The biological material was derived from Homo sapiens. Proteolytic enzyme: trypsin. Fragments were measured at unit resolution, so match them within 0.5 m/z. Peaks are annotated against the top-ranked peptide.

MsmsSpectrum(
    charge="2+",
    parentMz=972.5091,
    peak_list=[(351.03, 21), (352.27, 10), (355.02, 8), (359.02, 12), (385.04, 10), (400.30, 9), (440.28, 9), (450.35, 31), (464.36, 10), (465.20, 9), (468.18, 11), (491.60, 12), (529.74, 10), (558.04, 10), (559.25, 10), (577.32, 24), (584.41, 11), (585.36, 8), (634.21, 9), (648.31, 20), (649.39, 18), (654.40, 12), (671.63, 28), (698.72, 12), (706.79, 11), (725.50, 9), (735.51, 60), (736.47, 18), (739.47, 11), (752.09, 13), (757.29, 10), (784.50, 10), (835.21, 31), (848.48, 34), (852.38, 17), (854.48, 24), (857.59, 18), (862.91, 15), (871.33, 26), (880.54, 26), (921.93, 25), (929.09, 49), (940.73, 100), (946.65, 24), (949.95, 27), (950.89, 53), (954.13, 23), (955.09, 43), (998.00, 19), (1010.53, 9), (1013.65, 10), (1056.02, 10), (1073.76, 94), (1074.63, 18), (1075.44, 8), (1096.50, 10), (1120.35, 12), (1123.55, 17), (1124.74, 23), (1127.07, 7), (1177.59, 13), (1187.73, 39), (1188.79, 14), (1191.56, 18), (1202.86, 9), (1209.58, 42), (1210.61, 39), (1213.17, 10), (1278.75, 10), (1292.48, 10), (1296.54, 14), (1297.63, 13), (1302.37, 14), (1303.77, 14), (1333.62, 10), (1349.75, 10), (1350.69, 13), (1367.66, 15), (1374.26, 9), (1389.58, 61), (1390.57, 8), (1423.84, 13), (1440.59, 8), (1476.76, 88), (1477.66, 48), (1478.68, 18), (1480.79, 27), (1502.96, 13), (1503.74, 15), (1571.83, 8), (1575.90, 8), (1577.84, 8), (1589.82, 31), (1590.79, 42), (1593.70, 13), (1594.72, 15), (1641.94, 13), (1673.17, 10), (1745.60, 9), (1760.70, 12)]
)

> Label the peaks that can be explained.
351.03 → y3
464.36 → y4
577.32 → y5
648.31 → y6
735.51 → y7
848.48 → y8
1073.76 → y10
1187.73 → y11
1389.58 → y13
1476.76 → y14
1589.82 → y15
880.54 → y17++
929.09 → y18++
468.18 → b5
757.29 → b8
871.33 → b9
1096.50 → b11
1209.58 → b12
1296.54 → b13
1367.66 → b14
1480.79 → b15
1593.70 → b16
1571.83 → y15-H2O
450.35 → b5-H2O
854.48 → b9-NH3
1191.56 → b12-H2O
1349.75 → b14-H2O
1350.69 → b14-NH3
1575.90 → b16-H2O
440.28 → a5
736.47 → y7 isotope
1074.63 → y10 isotope
1188.79 → y11 isotope
1210.61 → b12 isotope
1297.63 → b13 isotope
1390.57 → y13 isotope
1477.66 → y14 isotope
1594.72 → b16 isotope

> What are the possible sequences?
  SPGLLSSDNPQLSALLM[Oxidation]GK (99%)

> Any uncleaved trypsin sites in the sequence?
No.

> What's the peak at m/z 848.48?
The peak at m/z 848.48 is assigned to y8, which represents the last 8 residues (LSALLMGK), charge 1+.